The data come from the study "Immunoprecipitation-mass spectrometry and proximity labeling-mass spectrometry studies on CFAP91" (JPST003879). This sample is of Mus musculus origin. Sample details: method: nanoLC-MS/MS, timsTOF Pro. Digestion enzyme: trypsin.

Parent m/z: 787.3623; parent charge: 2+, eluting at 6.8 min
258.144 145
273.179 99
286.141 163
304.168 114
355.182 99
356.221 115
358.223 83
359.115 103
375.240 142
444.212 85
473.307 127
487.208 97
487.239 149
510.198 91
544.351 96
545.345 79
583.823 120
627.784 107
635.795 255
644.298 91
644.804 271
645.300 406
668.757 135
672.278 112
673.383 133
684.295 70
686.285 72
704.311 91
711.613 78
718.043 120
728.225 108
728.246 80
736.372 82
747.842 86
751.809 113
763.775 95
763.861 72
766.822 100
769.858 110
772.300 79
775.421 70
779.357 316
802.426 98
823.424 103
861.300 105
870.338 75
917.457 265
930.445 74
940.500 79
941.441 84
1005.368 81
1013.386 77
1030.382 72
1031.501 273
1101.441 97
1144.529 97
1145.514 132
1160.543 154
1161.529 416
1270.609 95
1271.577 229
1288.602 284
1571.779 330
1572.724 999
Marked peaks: y4 at 473.307, y5 at 544.351, y6 at 673.383, y7 at 802.426, y8 at 917.457, y9 at 1031.501, y10 at 1160.543, y11 at 1288.602, y11++ at 644.804, b2 at 286.141, b6 at 772.300, b8 at 1030.382, b9 at 1101.441, y11-H2O at 1270.609, y11-NH3 at 1271.577, y11-H2O++ at 635.795, b8-NH3 at 1013.386, a2 at 258.144, y11++ isotope at 645.300
Proposed sequence: (cam)-DIQENDEEAVQVK - fair, 65%; else D(cam)IQENDEEAVQVK - speculative, 5%